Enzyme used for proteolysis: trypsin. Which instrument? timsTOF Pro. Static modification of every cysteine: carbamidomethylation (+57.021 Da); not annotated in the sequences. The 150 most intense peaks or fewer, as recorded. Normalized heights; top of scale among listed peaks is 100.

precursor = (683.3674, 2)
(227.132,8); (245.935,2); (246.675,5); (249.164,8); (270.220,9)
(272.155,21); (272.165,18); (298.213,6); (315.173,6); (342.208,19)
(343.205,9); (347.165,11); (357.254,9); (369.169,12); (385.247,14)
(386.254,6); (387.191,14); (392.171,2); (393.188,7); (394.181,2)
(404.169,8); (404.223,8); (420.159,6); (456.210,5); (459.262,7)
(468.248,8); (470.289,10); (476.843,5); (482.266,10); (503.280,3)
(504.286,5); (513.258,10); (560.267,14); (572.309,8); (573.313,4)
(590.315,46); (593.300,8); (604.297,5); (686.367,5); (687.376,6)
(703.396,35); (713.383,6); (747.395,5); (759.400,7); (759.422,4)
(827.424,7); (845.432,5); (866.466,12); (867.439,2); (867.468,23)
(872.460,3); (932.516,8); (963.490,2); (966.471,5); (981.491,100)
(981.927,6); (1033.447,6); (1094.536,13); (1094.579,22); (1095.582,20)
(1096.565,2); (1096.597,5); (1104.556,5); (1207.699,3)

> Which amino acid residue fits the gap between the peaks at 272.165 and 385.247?
A difference of 113.082 is observed; it matches leucine or isoleucine (L/I), residue mass 113.084.

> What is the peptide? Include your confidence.
SALLDYLSVQEK
Confidence: very high, 99%

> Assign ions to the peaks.
272.165: b3, 298.213: internal ALL, 385.247: b4, 387.191: y3-NH3, 482.266: b5-H2O, 503.280: y4, 572.309: y5-H2O, 573.313: y5-H2O iso1, 590.315: y5, 686.367: y6-NH3, 703.396: y6, 845.432: b8-H2O, 866.466: y7, 963.490: y8-H2O, 981.491: y8, 1094.579: y9, 1095.582: y9 iso1

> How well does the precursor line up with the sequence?
Computed m/z 683.3666, giving +1.1 ppm error.